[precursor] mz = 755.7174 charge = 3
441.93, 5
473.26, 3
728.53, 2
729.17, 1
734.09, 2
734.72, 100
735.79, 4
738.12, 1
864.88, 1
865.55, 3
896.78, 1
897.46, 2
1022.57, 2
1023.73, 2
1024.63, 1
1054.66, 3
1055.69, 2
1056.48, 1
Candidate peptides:
- (tmt)-GADIM(ox)YTGTLDC(cam)W(kyn)RK(tmt), 40%
- something unlisted, 60%
Measured neutral mass: 2264.130 Da
Fragment annotation: {"y(4)(2+)": 441.93, "y(4)-17": 865.55, "b(3)": 473.26, "b(8)": 1054.66, "b(8)+i": 1055.69}

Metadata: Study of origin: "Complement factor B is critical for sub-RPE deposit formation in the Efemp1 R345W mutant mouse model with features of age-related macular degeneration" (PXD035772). Sampled organism(s): Mus musculus. Cleavage enzyme: trypsin. Instrument and fragmentation method: Orbitrap Fusion Lumos, CID. Fragment tolerance: 0.5 m/z.